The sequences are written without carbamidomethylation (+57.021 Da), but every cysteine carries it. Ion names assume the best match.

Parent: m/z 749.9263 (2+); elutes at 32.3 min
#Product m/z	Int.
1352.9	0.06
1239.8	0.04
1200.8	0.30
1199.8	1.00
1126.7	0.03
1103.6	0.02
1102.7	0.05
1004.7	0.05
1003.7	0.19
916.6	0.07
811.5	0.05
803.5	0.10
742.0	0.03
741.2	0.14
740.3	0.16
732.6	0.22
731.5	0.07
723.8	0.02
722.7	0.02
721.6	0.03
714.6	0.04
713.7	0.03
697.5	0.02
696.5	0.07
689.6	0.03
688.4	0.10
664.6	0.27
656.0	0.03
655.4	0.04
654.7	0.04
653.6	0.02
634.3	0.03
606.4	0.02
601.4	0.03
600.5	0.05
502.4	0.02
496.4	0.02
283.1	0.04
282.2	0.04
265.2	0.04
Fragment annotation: 282.2 b3-H2O; 496.4 b5; 502.4 y4; 600.5 y11^2; 664.6 y12^2; 688.4 y6; 696.5 b7; 697.5 b7 13C; 721.6 y13^2; 803.5 y7; 811.5 b8; 916.6 y8; 1003.7 y9; 1004.7 y9 13C; 1102.7 y10; 1103.6 y10 13C; 1126.7 b11; 1199.8 y11; 1200.8 y11 13C; 1239.8 b12; 1352.9 b13
Candidates:
1. GNKPVSLDSVELIK	almost certain
Modified residues: none; Formula: C66H115N17O22; Error: -1.5 ppm; Explained intensity: 71%; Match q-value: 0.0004; Taxon: Bacillus subtilis; Measured neutral mass: 1497.838 Da; Peptide ends: one end was not made by the enzyme; Residues whose order the peaks leave open: S9-V10

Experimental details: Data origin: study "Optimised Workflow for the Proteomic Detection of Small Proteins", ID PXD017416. The specimen is from Bacillus subtilis subsp. subtilis str. 168. Recorded for this sample: strain: 168 trp+; material: cells (intracellular proteins); extract: Lys-C digest; method: LTQ Orbitrap Elite, CID. Method used for fragmentation: CID. Low-resolution MS/MS; allow 0.5 m/z on fragment masses.